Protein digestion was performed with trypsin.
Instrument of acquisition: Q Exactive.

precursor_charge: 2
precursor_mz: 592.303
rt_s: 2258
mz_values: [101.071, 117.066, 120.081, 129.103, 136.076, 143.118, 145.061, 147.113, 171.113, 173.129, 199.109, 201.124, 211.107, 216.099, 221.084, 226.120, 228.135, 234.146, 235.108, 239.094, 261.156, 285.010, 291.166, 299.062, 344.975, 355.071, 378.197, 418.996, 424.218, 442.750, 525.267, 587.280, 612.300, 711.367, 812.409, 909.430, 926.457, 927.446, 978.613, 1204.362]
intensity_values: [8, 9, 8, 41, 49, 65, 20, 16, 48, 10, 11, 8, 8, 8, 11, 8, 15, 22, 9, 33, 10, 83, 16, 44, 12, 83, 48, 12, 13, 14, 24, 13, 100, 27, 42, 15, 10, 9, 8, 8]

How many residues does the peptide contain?
The peptide has 12 residues.

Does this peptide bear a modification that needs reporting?
The answer is no.

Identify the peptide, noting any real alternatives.
SGLNTVSFSGSK - 99%

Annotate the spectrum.
y_1 147.11; y_2 234.15; y_3 291.17; y_4 378.20; y_5 525.27; y_6 612.30; y_7 711.37; y_8 812.41; y_9 926.46; b_2 145.06; y_1-H2O 129.10; y_9-NH3 909.43; a_2 117.07; immonium F 120.08

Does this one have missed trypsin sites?
Missed cleavages: none.

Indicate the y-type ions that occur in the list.
y1, y2, y3, y4, y5, y6, y7, y8 and y9.